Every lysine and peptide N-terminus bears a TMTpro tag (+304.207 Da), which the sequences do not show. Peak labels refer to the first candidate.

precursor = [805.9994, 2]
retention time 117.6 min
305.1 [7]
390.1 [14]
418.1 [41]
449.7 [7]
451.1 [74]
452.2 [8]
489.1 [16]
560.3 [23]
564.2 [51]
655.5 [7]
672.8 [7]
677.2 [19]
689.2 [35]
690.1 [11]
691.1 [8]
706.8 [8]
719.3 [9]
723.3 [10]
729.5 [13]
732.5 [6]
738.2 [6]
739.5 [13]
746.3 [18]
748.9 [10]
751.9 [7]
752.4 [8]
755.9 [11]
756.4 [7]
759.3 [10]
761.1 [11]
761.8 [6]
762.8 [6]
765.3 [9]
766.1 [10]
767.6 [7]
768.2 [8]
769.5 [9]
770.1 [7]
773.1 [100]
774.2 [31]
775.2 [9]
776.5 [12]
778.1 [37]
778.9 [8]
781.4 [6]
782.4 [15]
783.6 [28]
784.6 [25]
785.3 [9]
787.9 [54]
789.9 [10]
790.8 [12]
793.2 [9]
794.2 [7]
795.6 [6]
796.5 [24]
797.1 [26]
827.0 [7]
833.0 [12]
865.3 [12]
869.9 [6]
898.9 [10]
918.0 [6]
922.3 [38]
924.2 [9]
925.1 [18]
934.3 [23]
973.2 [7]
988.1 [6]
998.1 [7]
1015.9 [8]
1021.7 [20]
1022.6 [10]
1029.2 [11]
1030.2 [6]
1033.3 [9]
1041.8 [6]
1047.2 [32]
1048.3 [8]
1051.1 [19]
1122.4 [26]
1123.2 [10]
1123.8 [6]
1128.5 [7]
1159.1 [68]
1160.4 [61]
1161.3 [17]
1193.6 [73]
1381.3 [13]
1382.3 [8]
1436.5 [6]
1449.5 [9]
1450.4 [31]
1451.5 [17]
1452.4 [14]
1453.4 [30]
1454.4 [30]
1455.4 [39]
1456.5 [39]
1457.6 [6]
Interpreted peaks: 451.1 -> y1 +K; 564.2 -> y2 +I; 677.2 -> y3 +L; 778.1 -> y4 +T; 865.3 -> y5 +S; 922.3 -> y6 +G; 1122.4 -> y8 +AE; 1193.6 -> y9 +A; 418.1 -> b1 +I; 489.1 -> b2 +A; 560.3 -> b3 +A; 689.2 -> b4 +E; 746.3 -> b5 +G; 934.3 -> b7 +ST; 1047.2 -> b8 +L; 1160.4 -> b9 +I; 1029.2 -> b8-H2O; 390.1 -> a1; 797.1 -> prec-H2O(2+); 452.2 -> y1 iso1; 690.1 -> b4 iso1; 1030.2 -> b8-H2O iso1; 1048.3 -> b8 iso1; 1161.3 -> b9 iso1
Candidate: IAAEGSTLIK
Estimated probability: 0.99
Modifications: only the fixed ones
Calculated mass: 1609.9900 Da
Bond coverage: 9 of 9
Precursor neutral mass: 1609.984 Da

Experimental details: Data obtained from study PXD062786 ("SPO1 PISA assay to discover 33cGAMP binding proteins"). Material from Bacillus phage SPO1 was analysed. Infected lysate plus ligand (200 µM) heated 48–58 °C; soluble fraction reduced, alkylated, precipitated, trypsin/LysC digested, TMTpro 16-plex labelled, pooled, high-pH fractionated (6); Orbitrap Eclipse with FAIMS, 180-min nanoLC, SPS-MS3 quantification. The sample: material: phage-infected cell lysate; extract: soluble protein after heat treatment (PISA); multiplexed conditions: buffer control, 3′3′-cGAMP 200 µM, 3′3′-cGG 200 µM; heat gradient 48–58 °C. enzyme=trypsin. The mass spectrometer used was Orbitrap Eclipse, with CID as the fragmentation method. Expect fragment mass errors of up to 0.5 m/z.